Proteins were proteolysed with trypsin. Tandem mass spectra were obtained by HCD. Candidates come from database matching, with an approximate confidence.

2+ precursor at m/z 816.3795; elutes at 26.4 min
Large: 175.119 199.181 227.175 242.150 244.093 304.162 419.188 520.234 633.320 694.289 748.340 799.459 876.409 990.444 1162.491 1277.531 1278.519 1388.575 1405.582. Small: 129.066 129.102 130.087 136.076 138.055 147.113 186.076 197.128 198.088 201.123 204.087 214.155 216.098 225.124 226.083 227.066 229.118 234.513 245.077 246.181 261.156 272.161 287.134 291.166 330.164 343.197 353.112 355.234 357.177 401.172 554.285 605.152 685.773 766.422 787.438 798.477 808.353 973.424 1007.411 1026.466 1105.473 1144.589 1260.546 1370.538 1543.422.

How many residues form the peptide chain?
14 residues long.

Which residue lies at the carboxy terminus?
R (arginine).

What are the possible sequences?
1. LIQDGDNQDLTDER (very strong, 99%)

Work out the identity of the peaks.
{"y_1": 175.119, "a_2": 199.181, "int. DL-CO": 201.123, "int. IQ-CO": 214.155, "int. QD-CO": 216.098, "int. DE-H2O": 227.066, "b_2": 227.175, "int. DL": 229.118, "int. IQ": 242.150, "int. QD": 244.093, "int. DE": 245.077, "y_2-NH3": 287.134, "y_2": 304.162, "int. DLT": 330.164, "b_3": 355.234, "int. IQD": 357.177, "y_3-H2O": 401.172, "y_3": 419.188, "y_4": 520.234, "y_5": 633.320, "y_12-H2O^2": 694.289, "y_6": 748.340, "y_7": 876.409, "y_8-NH3": 973.424, "y_8": 990.444, "y_9": 1105.473, "y_10": 1162.491, "y_11": 1277.531, "y_12-NH3": 1388.575, "y_12": 1405.582}

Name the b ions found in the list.
b2 and b3.